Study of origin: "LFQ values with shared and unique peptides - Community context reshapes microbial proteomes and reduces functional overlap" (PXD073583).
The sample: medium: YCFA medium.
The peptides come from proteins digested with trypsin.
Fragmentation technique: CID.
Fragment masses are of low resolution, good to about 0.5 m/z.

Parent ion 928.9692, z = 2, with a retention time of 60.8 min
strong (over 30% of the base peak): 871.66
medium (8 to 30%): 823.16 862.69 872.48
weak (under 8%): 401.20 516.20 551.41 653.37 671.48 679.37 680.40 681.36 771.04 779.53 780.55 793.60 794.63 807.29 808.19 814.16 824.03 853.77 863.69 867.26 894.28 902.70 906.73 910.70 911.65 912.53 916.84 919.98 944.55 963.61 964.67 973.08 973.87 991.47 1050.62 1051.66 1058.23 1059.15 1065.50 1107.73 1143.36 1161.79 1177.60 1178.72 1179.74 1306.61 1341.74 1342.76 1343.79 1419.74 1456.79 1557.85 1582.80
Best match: DPSTDYQSGLLELYKK
Confidence: very high
Elemental formula: C83H129N19O29; Calculated mass: 1855.9204 Da; Share of listed intensity explained: 66%; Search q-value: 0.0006; Residues whose order the peaks leave open: S3-D5, G9-L10, L13-K16
Peak identities: y4 (551.41), y5 (680.40), y6 (793.60), b7 (807.29), b7 iso1 (808.19), y14-18(2+) (814.16), y14(2+) (823.16), y15-18(2+) (862.69), y15(2+) (871.66), prec-18(2+) (919.98), y8 (963.61), y8 iso1 (964.67), y9 (1050.62), y9 iso1 (1051.66), b11 (1177.60), y10 (1178.72), y10 iso1 (1179.74), b12 (1306.61), y11 (1341.74), y11 iso1 (1342.76)